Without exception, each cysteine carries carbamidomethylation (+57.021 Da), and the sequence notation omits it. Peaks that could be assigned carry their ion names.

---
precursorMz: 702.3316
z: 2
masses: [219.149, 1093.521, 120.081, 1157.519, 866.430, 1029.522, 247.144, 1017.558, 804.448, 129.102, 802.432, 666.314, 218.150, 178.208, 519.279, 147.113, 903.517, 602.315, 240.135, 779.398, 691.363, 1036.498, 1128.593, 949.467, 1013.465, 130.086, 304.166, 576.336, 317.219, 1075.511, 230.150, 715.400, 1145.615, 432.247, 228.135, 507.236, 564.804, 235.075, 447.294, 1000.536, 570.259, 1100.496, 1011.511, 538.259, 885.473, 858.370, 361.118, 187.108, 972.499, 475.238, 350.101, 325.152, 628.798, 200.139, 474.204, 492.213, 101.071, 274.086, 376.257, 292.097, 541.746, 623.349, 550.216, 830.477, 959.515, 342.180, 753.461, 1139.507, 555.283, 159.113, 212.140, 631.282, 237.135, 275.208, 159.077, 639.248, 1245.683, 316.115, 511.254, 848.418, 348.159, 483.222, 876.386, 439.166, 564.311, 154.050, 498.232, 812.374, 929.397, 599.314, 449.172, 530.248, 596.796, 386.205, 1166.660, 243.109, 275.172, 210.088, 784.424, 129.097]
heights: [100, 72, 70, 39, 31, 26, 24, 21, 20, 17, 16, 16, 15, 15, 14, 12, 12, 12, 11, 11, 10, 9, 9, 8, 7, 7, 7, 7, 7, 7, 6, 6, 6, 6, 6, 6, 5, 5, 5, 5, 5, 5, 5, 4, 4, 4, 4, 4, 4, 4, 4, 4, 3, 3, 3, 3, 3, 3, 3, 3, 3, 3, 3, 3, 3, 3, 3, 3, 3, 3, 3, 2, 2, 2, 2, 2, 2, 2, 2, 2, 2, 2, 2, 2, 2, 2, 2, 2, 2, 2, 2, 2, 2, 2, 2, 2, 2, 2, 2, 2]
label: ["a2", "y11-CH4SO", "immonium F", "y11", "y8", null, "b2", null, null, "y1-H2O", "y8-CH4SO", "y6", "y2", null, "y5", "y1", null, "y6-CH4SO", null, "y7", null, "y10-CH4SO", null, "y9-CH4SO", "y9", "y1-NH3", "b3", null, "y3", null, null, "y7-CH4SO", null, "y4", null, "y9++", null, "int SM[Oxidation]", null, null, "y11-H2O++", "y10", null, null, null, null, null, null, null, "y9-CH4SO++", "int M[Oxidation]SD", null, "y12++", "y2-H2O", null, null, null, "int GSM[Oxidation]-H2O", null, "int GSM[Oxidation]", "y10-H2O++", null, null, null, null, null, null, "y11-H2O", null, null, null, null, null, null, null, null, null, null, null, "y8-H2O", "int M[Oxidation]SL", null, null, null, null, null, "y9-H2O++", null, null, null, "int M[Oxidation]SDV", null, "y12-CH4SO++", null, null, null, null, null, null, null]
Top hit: FVGSM[Oxidation]SLM[Oxidation]SDVAK [very high]
Elemental formula: C59H98N14O21S2
Precursor mass error: +1.0 ppm
Explained intensity: 66%
Bonds covered: 12 of 12
Precursor neutral mass: 1402.649 Da

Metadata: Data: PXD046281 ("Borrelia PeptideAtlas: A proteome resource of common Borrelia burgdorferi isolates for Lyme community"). Origin (species): Borreliella burgdorferi. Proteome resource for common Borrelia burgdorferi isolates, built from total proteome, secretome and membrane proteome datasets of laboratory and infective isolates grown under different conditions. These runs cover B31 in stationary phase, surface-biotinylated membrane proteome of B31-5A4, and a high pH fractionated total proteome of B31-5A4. Experimental condition: run type: fraction series; strain: B31-5A4; extract: total proteome, high pH reversed-phase fractionation; fraction: fraction 3.